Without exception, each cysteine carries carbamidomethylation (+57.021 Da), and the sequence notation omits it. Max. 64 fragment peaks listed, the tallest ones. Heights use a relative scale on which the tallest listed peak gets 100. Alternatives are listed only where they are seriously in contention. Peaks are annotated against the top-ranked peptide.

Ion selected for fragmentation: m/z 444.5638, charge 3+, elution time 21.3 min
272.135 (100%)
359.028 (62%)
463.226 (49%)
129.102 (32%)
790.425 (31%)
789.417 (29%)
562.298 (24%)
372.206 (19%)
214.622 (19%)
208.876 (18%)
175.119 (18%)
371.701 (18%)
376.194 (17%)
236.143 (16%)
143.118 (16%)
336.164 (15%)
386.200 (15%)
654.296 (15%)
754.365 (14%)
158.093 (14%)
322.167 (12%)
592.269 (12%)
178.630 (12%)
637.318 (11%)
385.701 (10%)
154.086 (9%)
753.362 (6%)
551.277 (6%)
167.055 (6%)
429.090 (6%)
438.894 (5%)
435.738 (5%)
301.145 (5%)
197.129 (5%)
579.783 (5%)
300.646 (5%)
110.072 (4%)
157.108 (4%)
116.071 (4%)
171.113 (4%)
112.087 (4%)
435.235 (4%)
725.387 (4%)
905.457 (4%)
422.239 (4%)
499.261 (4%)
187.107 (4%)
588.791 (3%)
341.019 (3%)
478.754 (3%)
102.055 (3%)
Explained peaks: immonium R-NH3 at 112.087 | int AV-CO at 143.118 | b2++ at 157.108 | y1-NH3+ at 158.093 | int AV at 171.113 | y1+ at 175.119 | int VS at 187.107 | b3++ at 214.622 | b4++ at 272.135 | b5++ at 300.646 | b6++ at 336.164 | y4+ at 376.194 | b7++ at 385.701 | b8++ at 435.235 | y5+ at 463.226 | b9++ at 478.754 | y6+ at 562.298 | y12-NH3++ at 579.783 | b6-NH3+ at 654.296 | b7-NH3+ at 753.362 | y9+ at 789.417
Call: RRDDGAVVSSGGR, probability 99%
PTMs: none
Chemical formula: C51H90N22O20
Precursor mass error: -0.5 ppm
Backbone bonds with an ion: 9 of 12
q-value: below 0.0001
Taxon: Amycolatopsis mediterranei
Observed mass: 1330.670 Da

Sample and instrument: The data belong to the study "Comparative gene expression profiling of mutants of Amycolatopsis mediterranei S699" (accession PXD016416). The sample under study is from Amycolatopsis mediterranei S699. Sample details: material: cells. Cleaved with trypsin. Spectra from Q Exactive.